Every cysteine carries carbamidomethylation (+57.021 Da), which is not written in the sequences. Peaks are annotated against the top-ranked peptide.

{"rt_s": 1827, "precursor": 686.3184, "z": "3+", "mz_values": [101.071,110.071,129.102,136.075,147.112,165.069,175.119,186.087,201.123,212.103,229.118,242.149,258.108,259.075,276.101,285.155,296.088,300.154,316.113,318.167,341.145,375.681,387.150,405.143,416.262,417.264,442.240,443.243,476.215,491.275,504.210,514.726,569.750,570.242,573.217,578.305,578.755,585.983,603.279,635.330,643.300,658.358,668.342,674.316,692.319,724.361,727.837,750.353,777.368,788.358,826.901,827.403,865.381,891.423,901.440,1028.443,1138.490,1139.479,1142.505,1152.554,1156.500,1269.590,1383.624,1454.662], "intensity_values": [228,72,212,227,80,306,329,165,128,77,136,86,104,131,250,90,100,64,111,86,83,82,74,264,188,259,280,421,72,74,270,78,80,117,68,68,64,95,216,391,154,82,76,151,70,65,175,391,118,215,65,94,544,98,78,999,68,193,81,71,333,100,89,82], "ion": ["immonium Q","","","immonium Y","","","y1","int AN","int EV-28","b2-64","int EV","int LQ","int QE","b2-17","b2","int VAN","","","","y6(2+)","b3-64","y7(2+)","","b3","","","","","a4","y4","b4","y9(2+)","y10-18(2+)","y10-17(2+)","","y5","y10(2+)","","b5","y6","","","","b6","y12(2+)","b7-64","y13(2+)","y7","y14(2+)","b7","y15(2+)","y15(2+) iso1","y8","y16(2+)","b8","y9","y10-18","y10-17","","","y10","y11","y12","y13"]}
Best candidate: M[Oxidation]QEVVANLQYDDGSGMKR
How sure: secure
Competing matches: none
PTMs: oxidation on M1 | Molecular formula: C84H137N25O31S2 | Monoisotopic mass: 2055.9354 Da | Error: -1.0 ppm | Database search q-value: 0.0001 | Protein match: DNA damage-binding protein 1 (DDB1, Q16531) | Protein's organism: Homo sapiens | Observed mass: 2055.933 Da | Order not shown by the fragments: M1-Q2, G15-K17

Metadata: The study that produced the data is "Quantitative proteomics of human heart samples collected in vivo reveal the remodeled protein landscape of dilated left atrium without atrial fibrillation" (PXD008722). Sample source (organism): Homo sapiens. The digest was prepared with trypsin. Setup: Q Exactive, HCD.